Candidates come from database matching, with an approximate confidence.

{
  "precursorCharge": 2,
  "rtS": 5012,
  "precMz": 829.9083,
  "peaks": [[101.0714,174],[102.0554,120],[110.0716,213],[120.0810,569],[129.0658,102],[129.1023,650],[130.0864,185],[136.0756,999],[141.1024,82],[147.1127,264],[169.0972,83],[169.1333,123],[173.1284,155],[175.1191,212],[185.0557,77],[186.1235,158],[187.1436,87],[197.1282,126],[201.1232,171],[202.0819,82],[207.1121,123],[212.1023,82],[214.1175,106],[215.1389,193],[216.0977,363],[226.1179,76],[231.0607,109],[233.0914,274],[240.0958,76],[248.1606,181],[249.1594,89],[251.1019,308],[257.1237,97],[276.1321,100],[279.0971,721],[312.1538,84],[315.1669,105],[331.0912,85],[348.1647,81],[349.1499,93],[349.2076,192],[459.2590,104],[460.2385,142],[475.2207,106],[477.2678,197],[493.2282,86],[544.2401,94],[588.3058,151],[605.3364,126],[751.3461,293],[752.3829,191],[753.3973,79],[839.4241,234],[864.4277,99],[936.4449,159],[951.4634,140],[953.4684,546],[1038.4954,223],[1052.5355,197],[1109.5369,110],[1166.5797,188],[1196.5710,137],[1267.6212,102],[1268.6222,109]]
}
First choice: YDITNVNSFQQTTK
How sure: very strong
Modified residues: none
Formula: C72H111N19O26
Theoretical neutral mass: 1657.7948 Da
Share of listed intensity explained: 66%
Stretches of unproven order: Y1-D2, S8-Q10
Ion assignments:
m/z 101.0714: Imm-Q
m/z 120.0810: Imm-F
m/z 129.1023: y1-H2O
m/z 130.0864: y1-NH3
m/z 136.0756: Imm-Y
m/z 147.1127: y1
m/z 186.1235: int(NV-CO)
m/z 187.1436: int(IT-CO)
m/z 197.1282: int(IT-H2O)
m/z 202.0819: int(NS)
m/z 214.1175: int(NV)
m/z 215.1389: int(IT)
m/z 216.0977: int(TN)
m/z 248.1606: y2
m/z 251.1019: a2
m/z 257.1237: int(QQ)
m/z 276.1321: int(FQ)
m/z 279.0971: b2
m/z 315.1669: int(TNV)
m/z 349.1499: int(NSF)
m/z 349.2076: y3
m/z 459.2590: y4-H2O
m/z 460.2385: y4-NH3
m/z 475.2207: b4-H2O
m/z 477.2678: y4
m/z 493.2282: b4
m/z 839.4241: y7
m/z 936.4449: y8-NH3
m/z 953.4684: y8
m/z 1052.5355: y9
m/z 1166.5797: y10
m/z 1267.6212: y11
m/z 1268.6222: y11 isotope

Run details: This sample is of Homo sapiens origin. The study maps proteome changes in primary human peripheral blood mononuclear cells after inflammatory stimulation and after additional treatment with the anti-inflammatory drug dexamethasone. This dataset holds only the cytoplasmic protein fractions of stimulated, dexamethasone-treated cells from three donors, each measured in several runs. These are HCD spectra.